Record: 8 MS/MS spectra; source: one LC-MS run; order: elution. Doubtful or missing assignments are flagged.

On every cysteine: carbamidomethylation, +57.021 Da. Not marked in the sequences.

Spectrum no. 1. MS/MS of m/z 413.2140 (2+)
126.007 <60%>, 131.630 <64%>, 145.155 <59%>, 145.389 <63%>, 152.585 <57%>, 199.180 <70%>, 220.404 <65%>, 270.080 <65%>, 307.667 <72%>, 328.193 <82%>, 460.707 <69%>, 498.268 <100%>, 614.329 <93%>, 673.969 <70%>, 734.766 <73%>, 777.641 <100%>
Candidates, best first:
1. VVEDAHR (60%)
2. anything else (40%)
Matched peaks: {"b3": 328.193}

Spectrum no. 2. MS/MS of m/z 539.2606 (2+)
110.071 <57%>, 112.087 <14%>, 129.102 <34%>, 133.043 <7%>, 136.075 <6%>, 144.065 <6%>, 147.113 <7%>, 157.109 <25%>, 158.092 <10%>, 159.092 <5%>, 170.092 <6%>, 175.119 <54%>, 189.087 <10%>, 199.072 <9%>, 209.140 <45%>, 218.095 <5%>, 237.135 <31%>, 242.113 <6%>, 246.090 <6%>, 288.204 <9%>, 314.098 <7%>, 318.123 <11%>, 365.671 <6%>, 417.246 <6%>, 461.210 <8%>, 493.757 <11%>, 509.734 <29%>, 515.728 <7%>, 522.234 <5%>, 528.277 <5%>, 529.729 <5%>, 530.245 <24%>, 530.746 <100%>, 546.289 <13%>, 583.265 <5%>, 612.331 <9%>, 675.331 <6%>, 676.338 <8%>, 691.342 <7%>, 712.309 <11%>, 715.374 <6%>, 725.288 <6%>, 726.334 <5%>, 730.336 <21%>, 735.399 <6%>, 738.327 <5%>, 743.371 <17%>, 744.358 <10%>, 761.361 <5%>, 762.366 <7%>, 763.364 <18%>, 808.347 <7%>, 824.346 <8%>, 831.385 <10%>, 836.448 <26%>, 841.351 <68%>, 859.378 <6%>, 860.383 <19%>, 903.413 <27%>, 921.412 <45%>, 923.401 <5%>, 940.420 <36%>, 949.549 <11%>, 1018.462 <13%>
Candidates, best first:
1. RPVQMMCR (99%)
PTMs: only the fixed ones; Protein's organism: Mus musculus; Residues whose order the peaks leave open: P2-V3, Q4-M5
Matched peaks: {"y1": 175.119, "y5": 725.288, "y7": 921.412, "y7(2+)": 461.210, "b5": 612.331, "b6": 743.371, "y1-18": 157.109, "y1-17": 158.092, "y2-17": 318.123, "b2-17": 237.135, "a6": 715.374, "prec-17(2+)": 530.746, "immonium R-17": 112.087, "immonium C(cam)": 133.043}

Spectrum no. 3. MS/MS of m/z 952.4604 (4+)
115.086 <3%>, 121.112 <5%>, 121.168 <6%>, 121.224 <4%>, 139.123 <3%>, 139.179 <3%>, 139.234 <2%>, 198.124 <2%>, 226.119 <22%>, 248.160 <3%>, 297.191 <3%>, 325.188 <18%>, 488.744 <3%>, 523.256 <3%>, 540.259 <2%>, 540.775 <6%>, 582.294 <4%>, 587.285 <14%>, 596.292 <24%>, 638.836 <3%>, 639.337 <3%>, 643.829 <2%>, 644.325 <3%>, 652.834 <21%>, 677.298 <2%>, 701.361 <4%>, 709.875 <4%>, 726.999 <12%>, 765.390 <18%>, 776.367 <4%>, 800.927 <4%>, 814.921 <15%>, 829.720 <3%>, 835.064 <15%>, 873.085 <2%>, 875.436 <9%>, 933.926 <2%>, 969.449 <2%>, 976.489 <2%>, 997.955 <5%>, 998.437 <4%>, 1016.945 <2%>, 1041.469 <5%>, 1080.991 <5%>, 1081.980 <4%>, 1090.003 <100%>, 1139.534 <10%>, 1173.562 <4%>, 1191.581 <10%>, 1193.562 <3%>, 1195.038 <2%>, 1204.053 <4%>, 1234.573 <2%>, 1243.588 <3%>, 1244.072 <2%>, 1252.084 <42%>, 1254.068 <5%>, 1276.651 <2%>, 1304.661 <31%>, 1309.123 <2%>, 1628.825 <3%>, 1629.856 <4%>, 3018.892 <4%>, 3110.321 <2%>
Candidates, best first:
1. SDVTHHVVTSQLPQVPSGAGSRPVGEQEEEEYETK (90%)
PTMs: none; Protein's organism: Mus musculus; Residues whose order the peaks leave open: S1-H6, S10-Q11, G20-E31, Y32-E33, T34-K35
Matched peaks: {"y2": 248.160, "y4": 540.259, "y16(2+)": 933.926, "y17(2+)": 969.449, "y18(2+)": 997.955, "y19(2+)": 1041.469, "y20(2+)": 1090.003, "y20(3+)": 726.999, "y21(2+)": 1139.534, "y23(2+)": 1252.084, "y23(3+)": 835.064, "b6": 677.298, "b7": 776.367, "b8": 875.436, "b9": 976.489, "b9(2+)": 488.744, "b11": 1191.581, "b11(2+)": 596.292, "b12": 1304.661, "b12(2+)": 652.834, "b13(2+)": 701.361, "b14(2+)": 765.390, "b15": 1628.825, "b15(2+)": 814.921, "y20-18(2+)": 1080.991, "y22-17(2+)": 1195.038, "y23-17(2+)": 1243.588, "b10-18(2+)": 523.256, "b11-18": 1173.562, "b11-18(2+)": 587.285, "b12-18(2+)": 643.829, "b12-17(2+)": 644.325, "int. PQ-28": 198.124, "int. PQ": 226.119, "int. PQV": 325.188}

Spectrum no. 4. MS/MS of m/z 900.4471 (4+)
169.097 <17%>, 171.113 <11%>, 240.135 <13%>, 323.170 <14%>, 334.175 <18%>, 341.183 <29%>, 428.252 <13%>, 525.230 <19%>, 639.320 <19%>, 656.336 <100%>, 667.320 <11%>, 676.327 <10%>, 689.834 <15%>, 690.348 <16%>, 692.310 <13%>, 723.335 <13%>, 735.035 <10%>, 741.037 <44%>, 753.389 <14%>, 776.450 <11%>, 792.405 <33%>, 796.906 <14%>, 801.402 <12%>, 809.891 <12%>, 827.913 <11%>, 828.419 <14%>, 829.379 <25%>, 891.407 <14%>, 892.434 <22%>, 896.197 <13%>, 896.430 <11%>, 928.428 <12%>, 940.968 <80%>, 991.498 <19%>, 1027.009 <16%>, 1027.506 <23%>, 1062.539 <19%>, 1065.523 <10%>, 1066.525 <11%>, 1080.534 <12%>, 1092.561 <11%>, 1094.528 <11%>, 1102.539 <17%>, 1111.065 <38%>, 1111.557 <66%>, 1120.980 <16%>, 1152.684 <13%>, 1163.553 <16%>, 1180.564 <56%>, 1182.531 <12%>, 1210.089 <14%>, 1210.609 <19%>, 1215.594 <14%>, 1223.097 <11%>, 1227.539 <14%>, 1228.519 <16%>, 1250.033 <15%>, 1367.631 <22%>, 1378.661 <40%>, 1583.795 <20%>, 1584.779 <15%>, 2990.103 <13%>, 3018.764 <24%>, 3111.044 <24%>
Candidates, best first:
1. RSPLSDPPSQDPTPAATPEAPSAISTVVHATDEEK (99%)
PTMs: none; Protein's organism: Mus musculus; Residues whose order the peaks leave open: R1-D6, P8-Q10, P21-I24, S25-T26, A30-K35
Matched peaks: {"y6": 692.310, "y7": 829.379, "y8": 928.428, "y9": 1027.506, "y11": 1215.594, "y15": 1583.795, "y15(2+)": 792.405, "y16(2+)": 827.913, "y17(2+)": 892.434, "y18(2+)": 940.968, "y19(2+)": 991.498, "y20(2+)": 1027.009, "y21(2+)": 1062.539, "y22(2+)": 1111.065, "y22(3+)": 741.037, "y24(2+)": 1210.089, "b6": 656.336, "b7": 753.389, "b10": 1065.523, "b11": 1180.564, "b12(2+)": 639.320, "b13": 1378.661, "b13(2+)": 689.834, "y22-17(2+)": 1102.539, "b11-17": 1163.553, "prec-17(4+)": 896.197, "int. PA": 169.097, "int. PAA": 240.135, "int. TPAA": 341.183, "int. PPSQD": 525.230, "y16(2+) M+1": 828.419, "b10 M+1": 1066.525, "y22(2+) M+1": 1111.557}

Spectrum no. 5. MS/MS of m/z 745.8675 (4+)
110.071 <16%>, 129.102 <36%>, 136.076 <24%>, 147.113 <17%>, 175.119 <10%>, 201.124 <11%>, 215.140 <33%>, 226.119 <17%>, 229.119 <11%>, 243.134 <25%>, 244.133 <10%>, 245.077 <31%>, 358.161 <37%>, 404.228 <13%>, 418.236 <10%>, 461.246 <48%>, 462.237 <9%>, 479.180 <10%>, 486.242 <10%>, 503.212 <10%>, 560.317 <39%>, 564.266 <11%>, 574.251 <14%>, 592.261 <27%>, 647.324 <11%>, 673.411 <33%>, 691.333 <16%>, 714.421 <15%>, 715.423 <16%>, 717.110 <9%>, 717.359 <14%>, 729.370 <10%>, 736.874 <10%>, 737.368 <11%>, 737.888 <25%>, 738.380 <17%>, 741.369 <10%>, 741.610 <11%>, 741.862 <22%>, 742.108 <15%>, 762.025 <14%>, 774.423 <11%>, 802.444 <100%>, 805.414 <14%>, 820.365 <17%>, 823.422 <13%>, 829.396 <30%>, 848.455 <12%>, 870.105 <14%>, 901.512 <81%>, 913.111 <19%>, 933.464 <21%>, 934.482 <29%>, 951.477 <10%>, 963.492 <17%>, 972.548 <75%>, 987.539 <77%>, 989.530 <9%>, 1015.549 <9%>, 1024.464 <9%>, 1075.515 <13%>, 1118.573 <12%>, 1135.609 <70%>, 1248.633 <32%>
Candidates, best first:
1. DKELLVHVEEMPEDQLDHSFQVQSK (90%)
PTMs: none; Protein's organism: Mus musculus; Residues whose order the peaks leave open: L4-H7, V8-M11, P12-L16, D17-H18, S19-S24
Matched peaks: {"y1": 147.113, "y7": 823.422, "y9": 1075.515, "y14(2+)": 829.396, "y22(3+)": 870.105, "y23(3+)": 913.111, "y24(4+)": 717.110, "b2": 244.133, "b7(2+)": 418.236, "y1-18": 129.102, "y7-18": 805.414, "b2-18": 226.119, "prec-18(4+)": 741.369, "prec-17(4+)": 741.610, "immonium H": 110.071, "y24(4+) M+1": 717.359, "prec-17(4+) M+1": 741.862, "prec-17(4+) M+2": 742.108}

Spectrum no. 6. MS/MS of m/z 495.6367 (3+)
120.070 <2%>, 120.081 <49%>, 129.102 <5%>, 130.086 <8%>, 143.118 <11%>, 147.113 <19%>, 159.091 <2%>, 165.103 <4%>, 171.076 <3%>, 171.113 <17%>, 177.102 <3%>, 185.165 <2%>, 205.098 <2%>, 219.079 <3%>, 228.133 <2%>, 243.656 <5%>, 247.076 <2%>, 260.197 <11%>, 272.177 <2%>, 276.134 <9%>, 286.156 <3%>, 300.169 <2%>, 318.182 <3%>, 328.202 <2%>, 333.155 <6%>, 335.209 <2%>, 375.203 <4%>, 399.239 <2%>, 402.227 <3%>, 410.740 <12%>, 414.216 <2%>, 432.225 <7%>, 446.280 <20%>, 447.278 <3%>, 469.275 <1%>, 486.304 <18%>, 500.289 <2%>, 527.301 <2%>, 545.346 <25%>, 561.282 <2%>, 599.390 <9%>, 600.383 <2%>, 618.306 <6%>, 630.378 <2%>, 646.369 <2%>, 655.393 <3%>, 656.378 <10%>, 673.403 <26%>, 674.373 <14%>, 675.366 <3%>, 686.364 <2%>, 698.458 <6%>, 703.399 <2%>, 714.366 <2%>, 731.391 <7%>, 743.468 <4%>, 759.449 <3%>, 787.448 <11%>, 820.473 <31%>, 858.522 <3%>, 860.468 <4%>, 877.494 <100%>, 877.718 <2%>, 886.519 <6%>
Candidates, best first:
1. RYPLSGLVLPTLR (90%)
PTMs: none; Protein's organism: Mus musculus; Residues whose order the peaks leave open: R1-L7, P10-R13
Matched peaks: {"y4": 486.304, "y4(2+)": 243.656, "y5": 599.390, "y6": 698.458, "b7": 787.448, "b8": 886.519, "y4-17": 469.275, "b5-18(2+)": 300.169, "a7": 759.449, "a8": 858.522}
Probably mixed in: LGFQVWLK (2+, m/z 495.79): y1 147.113, b2 171.113, y2 260.197, b3 318.182, y3 446.280, y4 545.346, y5 673.403, b6 731.391, y6 820.473, y7 877.494

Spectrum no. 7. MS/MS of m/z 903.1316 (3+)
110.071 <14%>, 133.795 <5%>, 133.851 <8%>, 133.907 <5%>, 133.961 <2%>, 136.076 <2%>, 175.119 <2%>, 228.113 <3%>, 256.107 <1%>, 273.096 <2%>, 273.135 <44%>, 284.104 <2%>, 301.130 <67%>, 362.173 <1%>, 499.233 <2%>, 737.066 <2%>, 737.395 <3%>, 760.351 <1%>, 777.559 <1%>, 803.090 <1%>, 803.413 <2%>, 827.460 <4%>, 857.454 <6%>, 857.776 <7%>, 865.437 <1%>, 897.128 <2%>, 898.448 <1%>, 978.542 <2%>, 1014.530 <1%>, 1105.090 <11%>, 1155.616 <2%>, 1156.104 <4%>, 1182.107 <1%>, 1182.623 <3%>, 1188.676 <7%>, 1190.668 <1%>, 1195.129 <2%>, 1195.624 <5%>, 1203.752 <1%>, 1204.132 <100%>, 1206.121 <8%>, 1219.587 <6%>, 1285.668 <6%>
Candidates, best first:
1. HYPTPSGWQPPRDPLPSLPYFVR (90%)
PTMs: none; Protein's organism: Mus musculus; Residues whose order the peaks leave open: P5-Q9, P10-D13, P14-L15, P16-V22
Matched peaks: {"y1": 175.119, "y8": 978.542, "y10": 1188.676, "y14(2+)": 827.460, "y19(2+)": 1105.090, "y20(2+)": 1155.616, "y21(2+)": 1204.132, "y21(3+)": 803.090, "y22(2+)": 1285.668, "b2": 301.130, "b4": 499.233, "b13(2+)": 760.351, "b15(2+)": 865.437, "y21-18(2+)": 1195.129, "y21-17(2+)": 1195.624, "a2": 273.135, "prec-18(3+)": 897.128, "int. YPT": 362.173, "immonium H": 110.071, "immonium Y": 136.076}

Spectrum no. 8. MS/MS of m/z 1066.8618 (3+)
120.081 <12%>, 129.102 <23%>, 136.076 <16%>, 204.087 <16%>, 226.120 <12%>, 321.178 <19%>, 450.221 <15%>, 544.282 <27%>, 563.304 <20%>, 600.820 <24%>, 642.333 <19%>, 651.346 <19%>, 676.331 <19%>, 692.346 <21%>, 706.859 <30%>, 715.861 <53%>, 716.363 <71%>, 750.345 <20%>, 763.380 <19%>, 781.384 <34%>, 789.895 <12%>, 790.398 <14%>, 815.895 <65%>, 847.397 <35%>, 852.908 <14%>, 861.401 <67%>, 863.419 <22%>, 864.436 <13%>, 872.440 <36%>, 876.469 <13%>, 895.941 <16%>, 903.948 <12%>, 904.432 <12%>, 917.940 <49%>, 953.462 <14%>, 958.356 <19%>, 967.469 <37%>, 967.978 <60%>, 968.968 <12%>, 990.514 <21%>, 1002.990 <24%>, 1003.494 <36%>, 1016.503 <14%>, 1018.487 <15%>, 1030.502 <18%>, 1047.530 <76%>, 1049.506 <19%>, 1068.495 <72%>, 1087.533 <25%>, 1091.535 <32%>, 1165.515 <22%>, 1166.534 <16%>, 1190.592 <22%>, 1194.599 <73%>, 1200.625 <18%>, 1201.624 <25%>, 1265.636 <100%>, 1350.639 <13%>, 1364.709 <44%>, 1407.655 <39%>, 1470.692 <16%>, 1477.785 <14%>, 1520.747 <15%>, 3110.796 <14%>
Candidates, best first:
1. LLGIHCHNAALTEMCLVAFGNLAELESSK (99%)
PTMs: only the fixed ones; Residues whose order the peaks leave open: L1-A9, S27-K29
Matched peaks: {"y3": 321.178, "y4": 450.221, "y5": 563.304, "y6": 692.346, "y7": 763.380, "y8": 876.469, "y9": 990.514, "y10": 1047.530, "y11": 1194.599, "y12": 1265.636, "y13": 1364.709, "y14": 1477.785, "b9": 1016.503, "b10": 1087.533, "b10(2+)": 544.282, "b11": 1200.625, "b11(2+)": 600.820, "b12(2+)": 651.346, "b13(2+)": 715.861, "b14(2+)": 781.384, "b15(2+)": 861.401, "b16(2+)": 917.940, "b17(2+)": 967.469, "b18(2+)": 1002.990, "y1-18": 129.102, "y10-17": 1030.502, "b12-18(2+)": 642.333, "b13-18(2+)": 706.859, "immonium F": 120.081, "b13(2+) M+1": 716.363, "b17(2+) M+1": 967.978, "b18(2+) M+1": 1003.494, "b11 M+1": 1201.624}

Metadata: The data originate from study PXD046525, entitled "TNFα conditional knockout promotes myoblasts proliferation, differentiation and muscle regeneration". The sample under study is from Mus musculus. Conditions of this sample: material: primary myoblasts; genotype: floxed control (Tnf flox); time: 2 days differentiation; extract: cytoplasmic protein fraction. Digest: trypsin. Instrument: Orbitrap Exploris 480, HCD.